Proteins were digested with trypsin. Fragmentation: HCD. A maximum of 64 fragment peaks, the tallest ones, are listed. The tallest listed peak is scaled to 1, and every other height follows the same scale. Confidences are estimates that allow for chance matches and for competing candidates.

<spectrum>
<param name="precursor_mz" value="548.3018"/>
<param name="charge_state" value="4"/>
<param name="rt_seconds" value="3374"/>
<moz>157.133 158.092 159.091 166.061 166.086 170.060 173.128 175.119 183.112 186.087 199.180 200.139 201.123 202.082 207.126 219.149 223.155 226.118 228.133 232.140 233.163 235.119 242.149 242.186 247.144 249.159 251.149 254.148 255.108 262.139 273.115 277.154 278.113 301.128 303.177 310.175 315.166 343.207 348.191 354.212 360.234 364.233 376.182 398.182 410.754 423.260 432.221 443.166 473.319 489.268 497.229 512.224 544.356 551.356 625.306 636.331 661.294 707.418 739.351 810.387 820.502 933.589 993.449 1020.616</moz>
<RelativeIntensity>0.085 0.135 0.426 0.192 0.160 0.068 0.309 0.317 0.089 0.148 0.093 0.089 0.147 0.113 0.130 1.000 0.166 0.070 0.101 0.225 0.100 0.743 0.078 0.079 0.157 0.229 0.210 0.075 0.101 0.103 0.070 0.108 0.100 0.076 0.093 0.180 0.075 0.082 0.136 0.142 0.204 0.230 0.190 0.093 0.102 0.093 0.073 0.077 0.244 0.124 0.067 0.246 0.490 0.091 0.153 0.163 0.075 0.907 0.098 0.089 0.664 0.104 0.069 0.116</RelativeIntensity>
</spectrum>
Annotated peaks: y1-NH3+ = 158.092, internal-SI-CO = 173.128, y1+ = 175.119, internal-SI-H2O = 183.112, internal-NA = 186.087, internal-NL-CO = 200.139, internal-SI = 201.123, internal-NS = 202.082, a2+ = 219.149, internal-NL = 228.133, y2+ = 232.140, internal-PH = 235.119, internal-LK = 242.186, b2+ = 247.144, internal-IY-CO = 249.159, internal-IY = 277.154, internal-YN = 278.113, internal-HY = 301.128, internal-NSI = 315.166, y3-NH3+ = 343.207, internal-IYA = 348.191, y6++ = 354.212, y3+ = 360.234, internal-PHY = 398.182, y7++ = 410.754, y4+ = 473.319, internal-PHYN = 512.224, y5+ = 544.356, internal-PHYNL = 625.306, y6+ = 707.418, internal-PHYNLN = 739.351, y7+ = 820.502, y8+ = 933.589, y9+ = 1020.616
ID: FVPHYNLNANSIIYALKGR
Confidence: 50%
Other possibilities: FVPHYNLNANSILYALKGR (confidence 50%)
The sequence fits with Ile and with Leu.